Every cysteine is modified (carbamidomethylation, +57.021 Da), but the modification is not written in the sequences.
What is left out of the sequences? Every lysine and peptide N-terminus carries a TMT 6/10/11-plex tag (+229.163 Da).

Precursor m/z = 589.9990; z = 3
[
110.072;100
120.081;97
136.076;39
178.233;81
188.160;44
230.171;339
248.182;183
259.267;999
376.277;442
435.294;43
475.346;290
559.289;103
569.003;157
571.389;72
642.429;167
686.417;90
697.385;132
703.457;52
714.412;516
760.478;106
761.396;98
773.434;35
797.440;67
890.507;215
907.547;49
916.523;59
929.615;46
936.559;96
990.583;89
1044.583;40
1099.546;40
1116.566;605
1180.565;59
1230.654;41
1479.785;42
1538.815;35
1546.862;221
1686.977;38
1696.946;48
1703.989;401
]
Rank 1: RVNDM[+15.9949]FGDIVK (99%)
Elemental formula: C72[13C]8H132N18[15N]2O22S
Theoretical neutral mass: 1766.9755 Da
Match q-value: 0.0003
Protein's organism: Bacillus subtilis
Peaks accounted for:
[
110.072;100 ?
120.081;97 F immonium
136.076;39 ?
178.233;81 ?
188.160;44 ?
230.171;339 tag ion
248.182;183 ?
259.267;999 ?
376.277;442 y1
435.294;43 ?
475.346;290 y2
559.289;103 ?
569.003;157 ?
571.389;72 a3
642.429;167 ?
686.417;90 a4
697.385;132 b4-NH3
703.457;52 y4
714.412;516 b4
760.478;106 y5
761.396;98 ?
773.434;35 ?
797.440;67 ?
890.507;215 ?
907.547;49 y6
916.523;59 ?
929.615;46 ?
936.559;96 ?
990.583;89 y7-CH4SO
1044.583;40 ?
1099.546;40 ?
1116.566;605 b8-CH4SO
1180.565;59 b8
1230.654;41 ?
1479.785;42 ?
1538.815;35 ?
1546.862;221 ?
1686.977;38 ?
1696.946;48 ?
1703.989;401 ?
]

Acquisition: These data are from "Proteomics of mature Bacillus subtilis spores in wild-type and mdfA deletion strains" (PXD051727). The sample under study is from Bacillus subtilis PY79. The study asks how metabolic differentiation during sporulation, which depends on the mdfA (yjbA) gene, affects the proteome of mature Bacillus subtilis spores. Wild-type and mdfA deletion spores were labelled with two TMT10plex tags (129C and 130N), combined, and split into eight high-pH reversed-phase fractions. The sample: strain: PY79; material: mature spores; extract: high pH reversed-phase peptide fraction; fraction: 4. The protease here was trypsin. The measurements were made on Orbitrap Fusion.